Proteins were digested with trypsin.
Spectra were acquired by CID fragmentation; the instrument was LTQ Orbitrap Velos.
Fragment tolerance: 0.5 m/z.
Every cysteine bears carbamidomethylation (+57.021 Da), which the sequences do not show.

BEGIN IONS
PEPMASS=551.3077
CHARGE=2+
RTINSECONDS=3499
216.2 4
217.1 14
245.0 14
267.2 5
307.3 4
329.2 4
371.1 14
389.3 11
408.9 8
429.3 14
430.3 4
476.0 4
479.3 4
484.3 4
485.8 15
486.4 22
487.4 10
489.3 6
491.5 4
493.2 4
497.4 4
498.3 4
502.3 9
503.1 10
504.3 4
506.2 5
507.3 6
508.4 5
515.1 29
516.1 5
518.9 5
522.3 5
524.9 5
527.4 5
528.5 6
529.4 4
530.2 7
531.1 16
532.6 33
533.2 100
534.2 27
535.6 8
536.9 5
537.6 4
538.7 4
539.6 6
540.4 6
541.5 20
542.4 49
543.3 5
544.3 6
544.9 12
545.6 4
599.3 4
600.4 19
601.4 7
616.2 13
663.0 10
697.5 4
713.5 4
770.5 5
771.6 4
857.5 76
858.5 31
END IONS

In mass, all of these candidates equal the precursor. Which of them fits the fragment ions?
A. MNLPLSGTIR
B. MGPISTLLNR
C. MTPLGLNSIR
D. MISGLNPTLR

D, namely MISGLNPTLR.

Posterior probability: 99%
Peak labels: 217.1 a2, 245.0 b2, 371.1 b4-H2O, 389.3 y3 or b4, 429.3 y8(2+), 484.3 b5-H2O, 485.8 y9(2+), 486.4 y4, 502.3 b5, 542.4 precursor-H2O(2+), 599.3 b6-NH3, 600.4 y5, 601.4 y5+i, 616.2 b6, 770.5 y7, 857.5 y8, 858.5 y8+i